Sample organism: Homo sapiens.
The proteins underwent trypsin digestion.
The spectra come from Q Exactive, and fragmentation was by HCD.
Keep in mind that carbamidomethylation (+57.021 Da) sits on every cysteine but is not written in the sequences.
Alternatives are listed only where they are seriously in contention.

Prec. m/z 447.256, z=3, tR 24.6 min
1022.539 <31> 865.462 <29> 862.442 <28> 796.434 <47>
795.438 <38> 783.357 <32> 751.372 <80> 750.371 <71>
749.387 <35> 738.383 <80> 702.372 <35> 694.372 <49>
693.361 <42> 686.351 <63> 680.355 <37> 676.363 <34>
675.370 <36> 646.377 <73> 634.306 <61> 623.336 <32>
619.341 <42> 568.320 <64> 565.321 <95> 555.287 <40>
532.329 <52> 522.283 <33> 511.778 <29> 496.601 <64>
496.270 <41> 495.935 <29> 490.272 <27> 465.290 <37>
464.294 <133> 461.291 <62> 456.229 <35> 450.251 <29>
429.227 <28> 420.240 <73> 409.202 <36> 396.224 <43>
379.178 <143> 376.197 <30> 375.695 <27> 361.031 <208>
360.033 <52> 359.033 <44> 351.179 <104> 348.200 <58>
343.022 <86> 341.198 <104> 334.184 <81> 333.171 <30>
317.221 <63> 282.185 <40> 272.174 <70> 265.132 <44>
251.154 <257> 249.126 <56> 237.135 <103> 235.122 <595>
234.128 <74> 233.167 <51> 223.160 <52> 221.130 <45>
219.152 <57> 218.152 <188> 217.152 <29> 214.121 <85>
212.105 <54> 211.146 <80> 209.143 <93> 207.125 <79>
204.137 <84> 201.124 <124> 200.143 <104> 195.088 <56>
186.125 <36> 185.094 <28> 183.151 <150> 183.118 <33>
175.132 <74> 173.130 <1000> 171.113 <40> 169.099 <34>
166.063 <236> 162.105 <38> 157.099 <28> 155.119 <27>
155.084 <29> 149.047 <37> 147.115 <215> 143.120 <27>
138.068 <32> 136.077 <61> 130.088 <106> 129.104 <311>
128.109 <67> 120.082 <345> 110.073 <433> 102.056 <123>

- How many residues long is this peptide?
  Residues: 12.

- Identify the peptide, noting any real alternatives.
  LHPLANETFVAK
Reliability: 0.99

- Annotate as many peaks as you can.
  imm. H: 110.073
imm. F: 120.082
y1-18: 129.104
b2: 251.154
y1: 147.115
y2: 218.152
y4: 464.294
y2-17: 201.124
imm. E: 102.056
y1-17: 130.088
y2-18: 200.143
b6: 646.377
y3: 317.221
b4: 461.291
b3: 348.200
b5: 532.329
a2: 223.160
y6: 694.372
int. PLA: 282.185
y6-18: 676.363
y8-17: 862.442

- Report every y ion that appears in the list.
  y1, y2, y3, y4 and y6.

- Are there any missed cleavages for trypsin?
  It has none.

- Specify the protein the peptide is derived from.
  Four and a half LIM domains protein 1 (FHL1, Q13642), residues 72 to 83.